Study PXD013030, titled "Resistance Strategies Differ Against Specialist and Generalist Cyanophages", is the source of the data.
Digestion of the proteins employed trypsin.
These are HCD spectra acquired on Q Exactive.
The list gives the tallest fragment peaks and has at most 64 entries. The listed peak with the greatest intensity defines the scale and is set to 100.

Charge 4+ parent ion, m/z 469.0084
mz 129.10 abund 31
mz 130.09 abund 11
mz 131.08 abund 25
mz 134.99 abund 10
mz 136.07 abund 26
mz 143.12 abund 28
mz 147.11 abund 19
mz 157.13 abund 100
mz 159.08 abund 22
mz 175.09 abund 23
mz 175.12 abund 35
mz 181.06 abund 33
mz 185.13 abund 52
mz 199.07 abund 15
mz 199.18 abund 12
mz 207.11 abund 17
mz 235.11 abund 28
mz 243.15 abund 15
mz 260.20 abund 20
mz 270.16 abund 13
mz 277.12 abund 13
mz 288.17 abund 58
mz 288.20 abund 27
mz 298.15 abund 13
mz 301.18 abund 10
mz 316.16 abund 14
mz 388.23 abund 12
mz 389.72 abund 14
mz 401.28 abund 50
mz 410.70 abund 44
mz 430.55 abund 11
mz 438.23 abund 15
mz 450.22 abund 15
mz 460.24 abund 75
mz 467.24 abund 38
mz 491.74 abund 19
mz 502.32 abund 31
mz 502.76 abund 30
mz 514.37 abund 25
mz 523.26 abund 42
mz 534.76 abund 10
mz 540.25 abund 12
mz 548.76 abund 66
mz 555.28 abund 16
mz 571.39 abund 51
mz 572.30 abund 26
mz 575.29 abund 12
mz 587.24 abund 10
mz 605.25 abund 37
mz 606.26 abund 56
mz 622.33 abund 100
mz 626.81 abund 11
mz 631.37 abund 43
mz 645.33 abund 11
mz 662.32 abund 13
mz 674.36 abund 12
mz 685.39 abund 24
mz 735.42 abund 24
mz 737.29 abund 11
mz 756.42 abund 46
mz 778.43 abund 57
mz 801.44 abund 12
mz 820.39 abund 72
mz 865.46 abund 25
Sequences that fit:
1) [Carbamidomethyl]-TKVDALAIAIGTSHGAYK | 70%
2) TK[Carbamidomethyl]VDALAIAIGTSHGAYK | 15%
Same sequence; the site is what is uncertain.
Precursor neutral mass: 1872.004 Da
Annotation, taking the likeliest candidate: 147.11: y1 +K, 438.23: y4 +GAY, 575.29: y5 +H, 662.32: y6 +S, 820.39: y8 +GT, 410.70: y8^2, 467.24: y9^2 +I, 502.76: y10^2 +A, 159.08: b1 +[Carbamidomethyl]-T, 572.30: b5, 685.39: b6 +L, 756.42: b7 +A, 129.10: y1-H2O, 130.09: y1-NH3, 555.28: b5-NH3, 131.08: a1, 136.07: Imm-Y